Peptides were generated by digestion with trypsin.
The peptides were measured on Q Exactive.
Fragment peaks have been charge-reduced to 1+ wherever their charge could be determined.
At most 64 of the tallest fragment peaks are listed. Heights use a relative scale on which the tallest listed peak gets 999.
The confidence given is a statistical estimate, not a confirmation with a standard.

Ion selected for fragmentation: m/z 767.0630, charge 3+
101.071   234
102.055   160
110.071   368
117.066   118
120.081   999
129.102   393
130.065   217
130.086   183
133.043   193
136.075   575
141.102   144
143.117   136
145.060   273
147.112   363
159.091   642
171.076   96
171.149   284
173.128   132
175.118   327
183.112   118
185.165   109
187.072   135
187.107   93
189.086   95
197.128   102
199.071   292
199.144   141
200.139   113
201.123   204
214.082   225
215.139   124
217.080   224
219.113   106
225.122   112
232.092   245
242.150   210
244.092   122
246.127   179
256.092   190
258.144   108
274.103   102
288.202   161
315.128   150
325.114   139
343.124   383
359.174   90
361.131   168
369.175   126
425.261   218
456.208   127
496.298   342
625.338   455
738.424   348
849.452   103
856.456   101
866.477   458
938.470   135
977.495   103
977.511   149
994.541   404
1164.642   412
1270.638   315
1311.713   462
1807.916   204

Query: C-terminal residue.
Arginine, symbol R.

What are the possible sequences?
SGSELQDASIFGLQQLEAHIR, almost certain, 99%

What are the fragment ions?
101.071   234 [imm. Q]
102.055   160 [imm. E]
110.071   368 [imm. H]
117.066   118 [a2]
120.081   999 [imm. F]
129.102   393 [unknown]
130.065   217 [unknown]
130.086   183 [unknown]
133.043   193 [unknown]
136.075   575 [unknown]
141.102   144 [unknown]
143.117   136 [unknown]
145.060   273 [b2]
147.112   363 [unknown]
159.091   642 [unknown]
171.076   96 [unknown]
171.149   284 [unknown]
173.128   132 [int. SI-CO]
175.118   327 [y1]
183.112   118 [int. SI-H2O]
185.165   109 [unknown]
187.072   135 [int. DA]
187.107   93 [unknown]
189.086   95 [int. SE-CO]
197.128   102 [unknown]
199.071   292 [int. SE-H2O]
199.144   141 [unknown]
200.139   113 [unknown]
201.123   204 [int. SI]
214.082   225 [b3-H2O]
215.139   124 [unknown]
217.080   224 [int. SE]
219.113   106 [unknown]
225.122   112 [unknown]
232.092   245 [b3]
242.150   210 [int. LQ]
244.092   122 [int. QD]
246.127   179 [unknown]
256.092   190 [int. GSE-H2O]
258.144   108 [unknown]
274.103   102 [int. GSE]
288.202   161 [y2]
315.128   150 [int. QDA]
325.114   139 [unknown]
343.124   383 [b4-H2O]
359.174   90 [unknown]
361.131   168 [b4]
369.175   126 [unknown]
425.261   218 [y3]
456.208   127 [b5-H2O]
496.298   342 [y4]
625.338   455 [y5]
738.424   348 [y6]
849.452   103 [y15^2]
856.456   101 [unknown]
866.477   458 [y7]
938.470   135 [unknown]
977.495   103 [unknown]
977.511   149 [y8-NH3]
994.541   404 [y8]
1164.642   412 [y10]
1270.638   315 [unknown]
1311.713   462 [y11]
1807.916   204 [unknown]